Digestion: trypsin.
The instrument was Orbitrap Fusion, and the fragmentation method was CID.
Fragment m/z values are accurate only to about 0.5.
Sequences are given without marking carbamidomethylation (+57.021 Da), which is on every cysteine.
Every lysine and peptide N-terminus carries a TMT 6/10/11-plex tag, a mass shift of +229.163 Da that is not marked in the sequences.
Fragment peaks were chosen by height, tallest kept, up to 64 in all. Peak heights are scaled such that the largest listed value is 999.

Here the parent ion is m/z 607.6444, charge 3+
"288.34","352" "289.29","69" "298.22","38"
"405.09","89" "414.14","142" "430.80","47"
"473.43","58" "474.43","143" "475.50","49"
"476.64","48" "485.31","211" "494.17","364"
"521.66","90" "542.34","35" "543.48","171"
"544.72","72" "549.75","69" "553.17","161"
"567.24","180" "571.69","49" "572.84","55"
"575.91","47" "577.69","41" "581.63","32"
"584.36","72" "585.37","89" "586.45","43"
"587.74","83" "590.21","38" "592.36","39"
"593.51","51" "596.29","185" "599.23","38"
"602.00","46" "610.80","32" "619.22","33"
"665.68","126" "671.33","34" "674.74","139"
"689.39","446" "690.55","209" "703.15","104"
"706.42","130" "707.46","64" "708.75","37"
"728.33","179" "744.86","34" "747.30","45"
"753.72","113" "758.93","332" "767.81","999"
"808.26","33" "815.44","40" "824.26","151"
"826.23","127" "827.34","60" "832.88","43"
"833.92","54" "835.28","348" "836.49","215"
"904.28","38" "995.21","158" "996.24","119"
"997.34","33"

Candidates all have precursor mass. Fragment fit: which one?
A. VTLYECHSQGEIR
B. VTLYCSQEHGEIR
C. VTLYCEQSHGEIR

A (VTLYECHSQGEIR).

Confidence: 99%
Fragment matches: 288.34 (y2); 474.43 (y4); 689.39 (y6); 826.23 (y7); 414.14 (y7(2+)); 494.17 (y8(2+)); 543.48 (b3); 706.42 (b4); 835.28 (b5); 567.24 (b7(2+)); 674.74 (b9(2+)); 703.15 (b10(2+)); 767.81 (b11(2+)); 824.26 (b12(2+)); 584.36 (y5-H2O); 585.37 (y5-NH3); 665.68 (b9-H2O(2+) or b9-NH3(2+)); 475.50 (y4 M+1); 586.45 (y5-NH3 M+1); 690.55 (y6 M+1); 707.46 (b4 M+1); 827.34 (y7 M+1)